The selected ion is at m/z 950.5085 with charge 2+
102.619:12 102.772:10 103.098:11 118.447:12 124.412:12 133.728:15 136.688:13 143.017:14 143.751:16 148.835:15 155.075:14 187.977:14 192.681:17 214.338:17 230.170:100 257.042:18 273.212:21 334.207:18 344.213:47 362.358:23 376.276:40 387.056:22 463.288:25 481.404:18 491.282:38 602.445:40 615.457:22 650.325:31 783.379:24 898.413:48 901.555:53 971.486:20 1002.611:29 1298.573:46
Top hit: [+229.1629]-NFYEDTPSDLLK[+229.1629] [0.99]
PTMs: a TMT 6/10/11-plex tag on the N-terminus and a TMT 6/10/11-plex tag on K12; Matched intensity: 56%; Bonds covered: 7 of 11; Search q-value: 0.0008; Neutral mass: 1899.002 Da; Residues whose order the peaks leave open: Y3-E4, P7-D9
Ion assignments: 230.170 (whole tag) | 344.213 (b_1) | 376.276 (y_1) | 463.288 (a_2) | 491.282 (b_2) | 602.445 (y_3) | 783.379 (b_4) | 898.413 (b_5) | 901.555 (y_6) | 1002.611 (y_7) | 1298.573 (b_9)

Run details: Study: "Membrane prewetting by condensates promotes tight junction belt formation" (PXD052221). Material from Canis lupus familiaris was analysed. Sample conditions: strain: MDCK-II. Enzyme used for proteolysis: trypsin. Note that the instrument was Orbitrap Fusion Lumos.